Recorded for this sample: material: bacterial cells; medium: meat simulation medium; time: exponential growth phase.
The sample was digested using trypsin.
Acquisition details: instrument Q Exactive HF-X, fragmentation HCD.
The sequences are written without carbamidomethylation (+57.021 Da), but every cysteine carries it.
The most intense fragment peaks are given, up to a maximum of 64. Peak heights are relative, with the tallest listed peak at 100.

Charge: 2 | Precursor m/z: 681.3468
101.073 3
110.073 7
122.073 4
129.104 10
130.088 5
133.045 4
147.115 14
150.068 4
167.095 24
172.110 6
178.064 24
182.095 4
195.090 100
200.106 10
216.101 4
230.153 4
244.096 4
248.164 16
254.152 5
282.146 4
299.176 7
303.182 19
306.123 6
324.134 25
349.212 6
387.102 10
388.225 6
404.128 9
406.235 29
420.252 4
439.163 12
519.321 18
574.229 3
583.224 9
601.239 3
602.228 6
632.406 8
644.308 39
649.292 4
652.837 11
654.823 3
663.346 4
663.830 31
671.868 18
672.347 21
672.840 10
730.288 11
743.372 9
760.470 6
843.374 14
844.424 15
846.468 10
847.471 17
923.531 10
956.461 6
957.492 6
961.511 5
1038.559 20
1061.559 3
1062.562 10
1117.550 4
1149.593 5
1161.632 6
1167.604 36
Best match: GHEDYQIIGTTK
Match probability: 0.99
Monoisotopic mass: 1360.6623 Da
Mass error: +12.3 ppm
Share of listed intensity explained: 59%
Bond coverage: 11 of 11
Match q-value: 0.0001
Peak labels: 101.073 is Imm-Q, 110.073 is Imm-H, 129.104 is y1-H2O, 130.088 is y1-NH3, 147.115 is y1, 167.095 is a2, 195.090 is b2, 230.153 is y2-H2O, 248.164 is y2, 306.123 is b3-H2O, 324.134 is b3, 349.212 is y3, 388.225 is y4-H2O, 406.235 is y4, 439.163 is b4, 519.321 is y5, 574.229 is a5, 602.228 is b5, 632.406 is y6, 652.837 is y11²⁺, 672.347 is prec-H2O²⁺, 672.840 is prec-NH3²⁺, 730.288 is b6, 760.470 is y7, 843.374 is b7, 923.531 is y8, 956.461 is b8, 1038.559 is y9, 1149.593 is y10-H2O, 1167.604 is y10
Probably co-isolated: QDCLTVPEDQR, charge 2, m/z 680.82; its peaks: 244.096 is b2, 303.182 is y2, 404.128 is b3, 644.308 is y5, 844.424 is y7, 1117.550 is y9